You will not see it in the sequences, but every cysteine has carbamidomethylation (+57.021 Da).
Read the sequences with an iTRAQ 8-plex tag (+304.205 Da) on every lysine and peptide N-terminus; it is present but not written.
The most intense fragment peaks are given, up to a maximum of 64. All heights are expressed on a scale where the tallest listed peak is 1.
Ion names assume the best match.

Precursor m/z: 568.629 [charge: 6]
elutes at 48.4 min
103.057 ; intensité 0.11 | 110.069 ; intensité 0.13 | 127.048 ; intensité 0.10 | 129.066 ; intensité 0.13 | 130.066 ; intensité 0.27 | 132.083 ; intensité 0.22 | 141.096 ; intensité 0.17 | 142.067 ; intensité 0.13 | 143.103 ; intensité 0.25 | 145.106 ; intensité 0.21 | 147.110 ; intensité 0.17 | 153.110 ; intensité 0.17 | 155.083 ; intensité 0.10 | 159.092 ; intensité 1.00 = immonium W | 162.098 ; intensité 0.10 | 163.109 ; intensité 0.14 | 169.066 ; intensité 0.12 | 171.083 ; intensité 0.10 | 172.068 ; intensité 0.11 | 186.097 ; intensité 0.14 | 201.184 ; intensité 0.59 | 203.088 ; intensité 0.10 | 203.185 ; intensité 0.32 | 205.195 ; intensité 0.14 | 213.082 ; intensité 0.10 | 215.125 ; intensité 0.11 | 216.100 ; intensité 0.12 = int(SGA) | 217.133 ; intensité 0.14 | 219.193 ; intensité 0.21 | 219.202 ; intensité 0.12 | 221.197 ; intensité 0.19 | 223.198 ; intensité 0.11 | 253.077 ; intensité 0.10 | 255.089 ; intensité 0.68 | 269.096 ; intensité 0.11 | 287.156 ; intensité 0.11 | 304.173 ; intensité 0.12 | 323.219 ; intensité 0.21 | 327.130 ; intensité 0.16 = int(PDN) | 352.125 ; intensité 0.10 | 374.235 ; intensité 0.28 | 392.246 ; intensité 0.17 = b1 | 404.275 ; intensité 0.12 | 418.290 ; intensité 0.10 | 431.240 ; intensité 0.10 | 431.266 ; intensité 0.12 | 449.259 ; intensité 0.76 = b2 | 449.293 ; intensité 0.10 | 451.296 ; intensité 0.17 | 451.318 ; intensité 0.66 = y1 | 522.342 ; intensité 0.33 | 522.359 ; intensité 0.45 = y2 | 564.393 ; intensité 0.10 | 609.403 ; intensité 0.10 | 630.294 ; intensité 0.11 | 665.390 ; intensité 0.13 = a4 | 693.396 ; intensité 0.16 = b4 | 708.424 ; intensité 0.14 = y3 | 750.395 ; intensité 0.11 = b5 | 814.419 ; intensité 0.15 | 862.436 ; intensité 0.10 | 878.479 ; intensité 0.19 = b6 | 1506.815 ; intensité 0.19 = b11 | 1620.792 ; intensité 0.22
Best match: SGPFGQIFRPDNFVFGQSGAGNNWAK
Match probability: 90%
PTMs: only the fixed ones
Formula: C142[13C]14H228N42[15N]2O42
Theoretical neutral mass: 3405.7468 Da
Matched intensity: 33%
Cleavages seen: 9 of 25
Precursor neutral mass: 3405.730 Da
Order not fixed by the main ion series: P3-F4, I7-D11, N12-N23

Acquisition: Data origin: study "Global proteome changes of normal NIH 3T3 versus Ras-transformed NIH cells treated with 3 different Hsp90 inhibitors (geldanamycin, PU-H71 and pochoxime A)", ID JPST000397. Material from Mus musculus was analysed. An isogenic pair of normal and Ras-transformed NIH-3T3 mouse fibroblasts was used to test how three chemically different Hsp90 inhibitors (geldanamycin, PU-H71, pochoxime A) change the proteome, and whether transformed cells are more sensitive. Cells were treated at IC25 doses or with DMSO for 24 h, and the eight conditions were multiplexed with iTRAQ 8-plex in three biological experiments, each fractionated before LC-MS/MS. Sample conditions: material: cultured fibroblast cells; time: 24 h treatment; medium: DMEM with 10% fetal bovine serum; mixed in run: normal NIH-3T3 and Ras-transformed NIH-3T3 cells treated with vehicle (DMSO), geldanamycin, PU-H71 or pochoxime A. Protein digestion was performed with trypsin. The mass spectrometer used for acquisition was TripleTOF 5600.